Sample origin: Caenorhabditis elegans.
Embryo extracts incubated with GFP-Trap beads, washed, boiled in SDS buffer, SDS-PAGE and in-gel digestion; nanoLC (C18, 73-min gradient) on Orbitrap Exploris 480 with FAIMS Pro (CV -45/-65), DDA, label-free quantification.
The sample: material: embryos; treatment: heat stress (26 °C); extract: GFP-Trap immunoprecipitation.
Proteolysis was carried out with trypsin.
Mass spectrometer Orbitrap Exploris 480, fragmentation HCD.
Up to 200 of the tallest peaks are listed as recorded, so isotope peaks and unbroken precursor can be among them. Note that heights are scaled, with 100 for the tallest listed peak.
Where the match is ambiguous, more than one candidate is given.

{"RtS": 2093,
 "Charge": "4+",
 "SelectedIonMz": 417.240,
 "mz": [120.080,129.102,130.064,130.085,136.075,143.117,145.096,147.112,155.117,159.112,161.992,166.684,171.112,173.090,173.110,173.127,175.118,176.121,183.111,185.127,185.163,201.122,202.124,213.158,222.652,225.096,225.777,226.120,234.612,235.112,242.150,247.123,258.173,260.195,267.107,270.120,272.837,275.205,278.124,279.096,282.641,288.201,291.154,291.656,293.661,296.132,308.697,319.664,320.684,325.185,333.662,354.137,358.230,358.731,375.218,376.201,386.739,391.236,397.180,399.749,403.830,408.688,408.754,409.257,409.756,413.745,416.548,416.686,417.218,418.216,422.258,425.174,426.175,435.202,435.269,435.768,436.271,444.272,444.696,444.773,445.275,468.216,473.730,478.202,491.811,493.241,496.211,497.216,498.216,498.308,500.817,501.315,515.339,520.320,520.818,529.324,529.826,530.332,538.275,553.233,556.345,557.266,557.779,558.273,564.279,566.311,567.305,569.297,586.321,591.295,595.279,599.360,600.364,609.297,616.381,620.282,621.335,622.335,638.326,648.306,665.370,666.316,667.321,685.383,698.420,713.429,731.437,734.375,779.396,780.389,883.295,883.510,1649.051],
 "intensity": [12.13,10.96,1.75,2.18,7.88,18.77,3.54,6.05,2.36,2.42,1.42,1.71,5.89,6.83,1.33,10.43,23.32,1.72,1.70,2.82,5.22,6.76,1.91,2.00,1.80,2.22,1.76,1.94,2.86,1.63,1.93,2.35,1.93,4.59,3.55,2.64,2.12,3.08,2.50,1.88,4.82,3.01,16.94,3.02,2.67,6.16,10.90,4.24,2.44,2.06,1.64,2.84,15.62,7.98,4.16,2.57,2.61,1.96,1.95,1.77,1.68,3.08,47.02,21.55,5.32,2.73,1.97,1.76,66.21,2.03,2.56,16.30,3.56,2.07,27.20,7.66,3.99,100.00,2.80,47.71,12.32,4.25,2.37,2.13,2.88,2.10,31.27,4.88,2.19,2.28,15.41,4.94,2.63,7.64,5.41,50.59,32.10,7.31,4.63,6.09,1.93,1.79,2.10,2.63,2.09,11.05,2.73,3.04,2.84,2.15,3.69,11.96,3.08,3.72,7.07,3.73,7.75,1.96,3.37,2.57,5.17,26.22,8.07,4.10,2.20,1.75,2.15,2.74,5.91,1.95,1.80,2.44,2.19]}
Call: ASHEAIGLATVTALRR [0.99]
Mods: none; Molecular formula: C71H124N24O22; Calculated monoisotopic mass: 1664.9322 Da; Cleavages seen: 12 of 15; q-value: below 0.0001; From protein: Fructose-bisphosphate aldolase 2 (aldo-2, P46563); Position in protein: 247-262; Organism: Caenorhabditis elegans; Neutral mass: 1664.931 Da; Residues whose order the peaks leave open: A1-H3, L14-R15
Labelled peaks: 444.272 y8^2, 529.324 y10^2, 444.773 y8^2 isotope, 408.754 y7^2, 529.826 y10^2 isotope, 496.211 b5, 435.269 y8-H2O^2, 666.316 b7, 175.118 y1, 409.257 y7^2 isotope, 143.117 int(IG-CO), 425.174 b4, 358.230 y6^2, 500.817 y9^2, 445.275 y8^2 2nd isotope, 599.360 y5-NH3, 308.697 y5^2, 173.127 int(TV-CO), 667.321 b7 isotope, 358.731 y6^2 isotope, 435.768 y8-H2O^2 isotope, 520.320 y10-H2O^2, 530.332 y10^2 2nd isotope, 616.381 y5, 173.090 int(AT), 201.122 int(TV), 296.132 b3, 779.396 b8, 171.112 int(IG), 520.818 y10-H2O^2 isotope, 409.756 y7^2 2nd isotope, 501.315 y9^2 isotope, 497.216 b5 isotope, 468.216 a5, 436.271 y8-H2O^2 2nd isotope, 609.297 b6, 426.175 b4 isotope, 267.107 int(HE), 145.096 int(AT-CO), 638.326 a7, 600.364 y5-NH3 isotope, 491.811 y9-H2O^2, 354.137 int(SHE), 185.127 int(AI), 515.339 y4, 648.306 b7-H2O, 278.124 b3-H2O, 498.308 y4-NH3, 225.096 int(SH), 698.420 y6-NH3, 498.216 b5 2nd isotope, 478.202 b5-H2O, 272.837 y7^3, 397.180 a4, 242.150 int(AIG), 258.173 y4^2, 202.124 int(TV) isotope, 222.652 y3^2, 399.749 y7-H2O^2, 176.121 y1 isotope, 183.111 int(TV-H2O), 333.662 b7^2